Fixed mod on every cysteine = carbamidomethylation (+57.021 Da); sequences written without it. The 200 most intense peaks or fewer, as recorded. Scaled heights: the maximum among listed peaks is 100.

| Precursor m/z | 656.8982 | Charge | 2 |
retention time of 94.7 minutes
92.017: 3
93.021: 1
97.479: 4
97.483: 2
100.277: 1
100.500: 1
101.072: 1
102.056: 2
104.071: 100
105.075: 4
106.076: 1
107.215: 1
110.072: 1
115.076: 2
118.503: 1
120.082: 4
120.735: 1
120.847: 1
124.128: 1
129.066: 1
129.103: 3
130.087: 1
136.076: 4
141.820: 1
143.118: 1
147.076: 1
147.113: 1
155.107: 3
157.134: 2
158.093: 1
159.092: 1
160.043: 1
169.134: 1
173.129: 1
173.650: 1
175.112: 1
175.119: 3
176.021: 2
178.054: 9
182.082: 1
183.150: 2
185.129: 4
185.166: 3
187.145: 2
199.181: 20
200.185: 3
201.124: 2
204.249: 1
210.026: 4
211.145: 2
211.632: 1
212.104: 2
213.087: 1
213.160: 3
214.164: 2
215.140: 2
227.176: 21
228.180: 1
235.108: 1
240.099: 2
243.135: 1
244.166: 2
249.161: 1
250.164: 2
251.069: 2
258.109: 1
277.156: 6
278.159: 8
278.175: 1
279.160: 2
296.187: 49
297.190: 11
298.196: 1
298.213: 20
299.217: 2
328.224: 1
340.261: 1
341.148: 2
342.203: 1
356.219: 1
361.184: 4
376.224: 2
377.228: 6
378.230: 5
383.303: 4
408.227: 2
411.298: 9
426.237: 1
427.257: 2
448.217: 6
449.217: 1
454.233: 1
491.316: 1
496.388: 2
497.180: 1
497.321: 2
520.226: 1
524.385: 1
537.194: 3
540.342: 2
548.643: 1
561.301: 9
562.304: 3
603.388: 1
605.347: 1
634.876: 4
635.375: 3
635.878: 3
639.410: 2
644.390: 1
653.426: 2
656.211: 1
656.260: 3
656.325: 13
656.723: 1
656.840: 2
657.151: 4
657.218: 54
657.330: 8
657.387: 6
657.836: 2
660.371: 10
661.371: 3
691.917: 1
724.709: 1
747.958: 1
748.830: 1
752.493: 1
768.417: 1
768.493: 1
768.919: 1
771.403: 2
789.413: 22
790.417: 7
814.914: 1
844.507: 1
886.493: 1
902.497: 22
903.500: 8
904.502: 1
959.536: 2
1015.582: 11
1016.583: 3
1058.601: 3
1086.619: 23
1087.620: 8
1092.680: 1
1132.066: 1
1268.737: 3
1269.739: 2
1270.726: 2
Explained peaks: 175.119 y1 +R; 361.184 y3 +GE; 448.217 y4 +S; 561.301 y5 +L; 660.371 y6 +V; 789.413 y7 +E; 902.497 y8 +L; 1015.582 y9 +L; 1086.619 y10 +A; 227.176 b2 +LI; 298.213 b3 +A; 411.298 b4 +L; 524.385 b5 +L; 653.426 b6 +E; 752.493 b7 +V; 158.093 y1-NH3; 771.403 y7-H2O; 199.181 a2; 383.303 a4; 496.388 a5; 342.203 LEV internal; 356.219 LLE internal; 427.257 ALLE internal; 102.056 imm(E); 200.185 a2 isotope; 228.180 b2 isotope; 299.217 b3 isotope; 449.217 y4 isotope; 562.304 y5 isotope; 661.371 y6 isotope; 790.417 y7 isotope; 903.500 y8 isotope; 904.502 y8 2nd isotope; 1016.583 y9 isotope; 1087.620 y10 isotope
ID: LIALLEVLSGER
Assignment confidence: confident, 99%
Mods: none; Elemental formula: C59H105N15O18; Precursor error: +4.3 ppm; Explained intensity: 35%; Cleavages seen: 9 of 11; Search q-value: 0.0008

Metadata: The proteins had been digested by trypsin. The instrument was Q Exactive, and the fragmentation method was HCD.